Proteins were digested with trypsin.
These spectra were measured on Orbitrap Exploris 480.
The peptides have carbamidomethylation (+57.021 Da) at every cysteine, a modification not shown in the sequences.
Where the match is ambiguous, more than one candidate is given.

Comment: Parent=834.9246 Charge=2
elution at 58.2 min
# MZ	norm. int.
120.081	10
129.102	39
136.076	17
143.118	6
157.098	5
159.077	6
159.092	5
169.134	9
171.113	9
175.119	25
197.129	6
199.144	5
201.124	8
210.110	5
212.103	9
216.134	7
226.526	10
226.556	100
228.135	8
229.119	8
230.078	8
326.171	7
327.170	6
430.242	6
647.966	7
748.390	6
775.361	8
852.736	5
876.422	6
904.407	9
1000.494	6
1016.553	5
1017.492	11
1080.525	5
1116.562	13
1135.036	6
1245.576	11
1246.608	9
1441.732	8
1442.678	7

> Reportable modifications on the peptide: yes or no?
None.

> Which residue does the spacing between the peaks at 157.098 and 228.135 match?
The gap amounts to 71.037; the matching residue is alanine (A) at residue mass 71.037.

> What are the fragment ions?
y1 +R 175.119; y4 +SAP 430.242; y7 +TED 775.361; y8 +E 904.407; y9 +I 1017.492; y10 +V 1116.562; y13 +PVE 1441.732; b2 +GV 157.098; b3 +A 228.135; a2 129.102; int(PVE) 326.171

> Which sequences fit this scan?
1) GVAPVEVIETEDSAPR (very strong, 99%)

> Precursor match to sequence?
Calculation gives m/z 834.9256, hence an error of -1.2 ppm.

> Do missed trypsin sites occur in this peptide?
No missed cleavages.

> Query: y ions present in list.
y1, y4, y7, y8, y9, y10 and y13.

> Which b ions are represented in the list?
b2 and b3.